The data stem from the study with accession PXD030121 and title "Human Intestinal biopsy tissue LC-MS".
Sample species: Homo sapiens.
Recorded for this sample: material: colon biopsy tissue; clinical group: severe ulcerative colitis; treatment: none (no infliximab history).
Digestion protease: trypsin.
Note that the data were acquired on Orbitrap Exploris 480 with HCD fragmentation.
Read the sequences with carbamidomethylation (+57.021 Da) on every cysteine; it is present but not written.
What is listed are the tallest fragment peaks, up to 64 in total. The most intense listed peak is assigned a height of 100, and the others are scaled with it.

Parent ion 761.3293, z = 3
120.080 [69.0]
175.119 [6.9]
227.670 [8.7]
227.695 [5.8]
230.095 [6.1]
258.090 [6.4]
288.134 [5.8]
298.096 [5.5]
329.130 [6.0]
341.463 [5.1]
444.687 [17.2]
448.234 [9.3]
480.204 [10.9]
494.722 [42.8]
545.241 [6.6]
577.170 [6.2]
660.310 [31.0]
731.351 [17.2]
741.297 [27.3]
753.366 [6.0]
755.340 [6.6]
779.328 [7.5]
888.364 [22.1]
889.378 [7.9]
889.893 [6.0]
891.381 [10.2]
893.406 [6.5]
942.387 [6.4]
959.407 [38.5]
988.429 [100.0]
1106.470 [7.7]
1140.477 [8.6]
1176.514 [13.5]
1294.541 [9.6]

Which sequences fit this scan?
CHSGEGLFAFSTPCAPDLCR (prob. 99%)

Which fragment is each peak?
ion	m/z
immonium F	120.08
y1	175.12
PC-CO internal	230.10
PC internal	258.09
b2	298.10
PCA internal	329.13
b8 2+	444.69
y3	448.23
b9 2+	480.20
y8 2+	494.72
y9 2+	545.24
y5	660.31
y6	731.35
b7	741.30
b8	888.36
y7	891.38
b9	959.41
y8	988.43
b10	1106.47
y10	1176.51
b12	1294.54

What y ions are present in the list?
y1, y3, y5, y6, y7, y8, y9 and y10.